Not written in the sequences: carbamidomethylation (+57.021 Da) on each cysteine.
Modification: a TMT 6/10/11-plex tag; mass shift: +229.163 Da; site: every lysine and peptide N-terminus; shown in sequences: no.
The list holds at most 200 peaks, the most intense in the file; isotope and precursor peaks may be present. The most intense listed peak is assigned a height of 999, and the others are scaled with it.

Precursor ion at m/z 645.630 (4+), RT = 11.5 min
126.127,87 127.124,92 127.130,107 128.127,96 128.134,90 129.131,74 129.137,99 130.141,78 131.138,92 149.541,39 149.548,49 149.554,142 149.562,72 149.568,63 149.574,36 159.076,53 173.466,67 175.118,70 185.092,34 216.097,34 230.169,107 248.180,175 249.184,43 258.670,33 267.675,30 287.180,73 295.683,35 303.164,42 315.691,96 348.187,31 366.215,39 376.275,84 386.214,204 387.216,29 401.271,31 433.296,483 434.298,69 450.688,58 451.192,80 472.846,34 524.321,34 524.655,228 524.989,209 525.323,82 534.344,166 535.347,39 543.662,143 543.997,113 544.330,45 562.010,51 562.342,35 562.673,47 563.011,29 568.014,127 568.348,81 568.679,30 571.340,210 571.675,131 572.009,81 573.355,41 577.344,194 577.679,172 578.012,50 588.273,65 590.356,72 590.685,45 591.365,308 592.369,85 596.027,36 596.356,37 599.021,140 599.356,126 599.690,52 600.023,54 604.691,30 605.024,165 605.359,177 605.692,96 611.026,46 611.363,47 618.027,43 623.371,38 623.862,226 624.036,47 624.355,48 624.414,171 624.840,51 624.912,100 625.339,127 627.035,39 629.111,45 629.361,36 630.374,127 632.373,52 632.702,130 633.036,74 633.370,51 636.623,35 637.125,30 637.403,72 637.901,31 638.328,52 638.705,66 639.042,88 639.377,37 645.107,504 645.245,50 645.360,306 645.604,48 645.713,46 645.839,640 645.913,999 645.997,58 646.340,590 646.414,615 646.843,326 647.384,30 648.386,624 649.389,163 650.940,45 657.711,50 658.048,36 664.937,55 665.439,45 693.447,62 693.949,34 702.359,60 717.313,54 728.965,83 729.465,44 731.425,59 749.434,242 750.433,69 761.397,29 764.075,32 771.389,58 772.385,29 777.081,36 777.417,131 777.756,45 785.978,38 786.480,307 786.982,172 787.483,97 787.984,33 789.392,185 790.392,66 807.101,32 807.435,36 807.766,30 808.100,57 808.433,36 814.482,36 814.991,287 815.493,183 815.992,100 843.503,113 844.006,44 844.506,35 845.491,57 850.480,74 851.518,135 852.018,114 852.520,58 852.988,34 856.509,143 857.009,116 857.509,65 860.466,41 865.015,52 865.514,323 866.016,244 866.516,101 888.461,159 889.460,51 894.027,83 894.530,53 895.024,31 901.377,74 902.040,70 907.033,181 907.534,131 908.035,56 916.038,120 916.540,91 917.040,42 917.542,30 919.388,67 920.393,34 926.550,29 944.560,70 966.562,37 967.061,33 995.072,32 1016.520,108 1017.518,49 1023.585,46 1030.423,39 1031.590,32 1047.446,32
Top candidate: KKPGMVGAN(deam)GTTTGGTGK
Match confidence: confident, 98%
Chemical formula: C100[13C]16H199N25[15N]4O33S
Theoretical neutral mass: 2578.4924 Da
Cleavages seen: 13 of 17
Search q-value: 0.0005
Source protein: vesicle-fusing ATPase (CTHT_0018520, G0S2U5)
Taxon: Chaetomium thermophilum
Precursor neutral mass: 2578.491 Da
Peak labels:
ion	m/z
reporter	126.13
reporter	127.12
reporter	127.13
reporter	128.13
reporter	128.13
reporter	129.13
reporter	129.14
reporter	130.14
reporter	131.14
internal-GT	159.08
internal-TGG	216.10
intact tag	230.17
y3-H2O++	258.67
y3++	267.68
y4-H2O++	287.18
y5-H2O++	315.69
y6-H2O++	366.22
y1	376.28
y2	433.30
y2 M+1	434.30
b2++	472.85
b9+++	524.66
b9+++ M+1	524.99
b9+++ M+2	525.32
y3	534.34
y3 M+1	535.35
b10+++	543.66
b10+++ M+1	544.00
b10+++ M+2	544.33
y4-H2O	573.36
b11+++	577.34
b11+++ M+1	577.68
b11+++ M+2	578.01
y4	591.37
y4 M+1	592.37
b12+++	611.03
b12+++ M+1	611.36
y5-H2O	630.37
y5	648.39
y5 M+1	649.39
b6++	664.94
b6++ M+1	665.44
b7++	693.45
b7++ M+1	693.95
b8++	728.97
b8++ M+1	729.47
y6-H2O	731.43
y6	749.43
y6 M+1	750.43
b9++	786.48
b9++ M+1	786.98
b9++ M+2	787.48
b9++ M+3	787.98
b10++	814.99
b10++ M+1	815.49
b10++ M+2	815.99
y7	850.48
b11-H2O++	856.51
b11-H2O++ M+1	857.01
b11-H2O++ M+2	857.51
b11++	865.51
b11++ M+1	866.02
b11++ M+2	866.52
b12-H2O++	907.03
b12-H2O++ M+1	907.53
b12-H2O++ M+2	908.04
b12++	916.04
b12++ M+1	916.54
b12++ M+2	917.04
b12++ M+3	917.54
b13++	966.56
b13++ M+1	967.06
b14++	995.07
b15++	1023.59

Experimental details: Biological source: Thermochaetoides thermophila. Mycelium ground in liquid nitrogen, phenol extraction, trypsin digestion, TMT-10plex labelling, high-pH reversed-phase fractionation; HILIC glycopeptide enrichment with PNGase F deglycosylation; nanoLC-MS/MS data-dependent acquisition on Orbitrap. The proteins had been digested by trypsin. The fragmentation method was HCD, and the measurements were made on Q Exactive Plus.